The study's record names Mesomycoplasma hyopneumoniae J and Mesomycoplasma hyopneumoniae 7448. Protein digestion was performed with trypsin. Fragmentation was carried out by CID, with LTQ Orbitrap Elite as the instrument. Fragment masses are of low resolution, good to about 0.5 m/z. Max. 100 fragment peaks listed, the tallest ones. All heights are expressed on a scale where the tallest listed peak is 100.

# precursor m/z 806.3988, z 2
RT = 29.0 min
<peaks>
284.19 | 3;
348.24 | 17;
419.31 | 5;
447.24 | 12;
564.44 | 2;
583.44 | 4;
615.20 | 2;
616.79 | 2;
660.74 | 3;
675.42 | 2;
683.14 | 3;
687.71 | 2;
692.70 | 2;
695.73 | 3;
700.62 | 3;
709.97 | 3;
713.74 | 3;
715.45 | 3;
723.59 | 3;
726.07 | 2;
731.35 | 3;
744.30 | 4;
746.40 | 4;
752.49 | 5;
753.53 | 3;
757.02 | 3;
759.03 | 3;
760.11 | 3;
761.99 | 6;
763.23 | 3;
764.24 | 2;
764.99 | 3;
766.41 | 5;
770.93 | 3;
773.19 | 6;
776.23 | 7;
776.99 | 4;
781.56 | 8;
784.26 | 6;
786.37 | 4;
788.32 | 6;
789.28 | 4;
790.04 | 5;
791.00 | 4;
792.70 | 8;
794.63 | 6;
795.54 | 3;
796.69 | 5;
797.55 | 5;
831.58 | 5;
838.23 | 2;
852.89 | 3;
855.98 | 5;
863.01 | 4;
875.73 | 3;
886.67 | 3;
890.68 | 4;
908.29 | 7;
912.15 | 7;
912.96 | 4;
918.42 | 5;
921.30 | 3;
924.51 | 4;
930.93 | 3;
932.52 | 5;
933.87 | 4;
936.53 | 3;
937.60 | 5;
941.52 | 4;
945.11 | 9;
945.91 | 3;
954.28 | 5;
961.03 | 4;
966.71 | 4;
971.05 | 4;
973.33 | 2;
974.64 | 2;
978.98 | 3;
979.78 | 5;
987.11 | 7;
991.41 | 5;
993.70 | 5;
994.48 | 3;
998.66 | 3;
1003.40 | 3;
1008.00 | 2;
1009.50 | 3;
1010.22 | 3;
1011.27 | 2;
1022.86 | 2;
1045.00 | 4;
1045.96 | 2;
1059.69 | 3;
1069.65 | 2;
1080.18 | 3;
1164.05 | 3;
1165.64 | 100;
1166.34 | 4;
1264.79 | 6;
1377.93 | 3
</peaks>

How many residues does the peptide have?
Length: 15 residues.

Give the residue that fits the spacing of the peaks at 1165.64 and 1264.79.
A difference of 99.15 is observed; it matches valine (V), residue mass 99.07.

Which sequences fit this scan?
1) SM(+15.99)IVPMGVTAAEYAR (prob. 0.99)

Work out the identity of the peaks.
y7 = 781.56, y9 = 937.60, y11 = 1165.64, y12 = 1264.79, b3 = 348.24, b4 = 447.24, b6 = 675.42, b8 = 831.58, b9 = 932.52, a4 = 419.31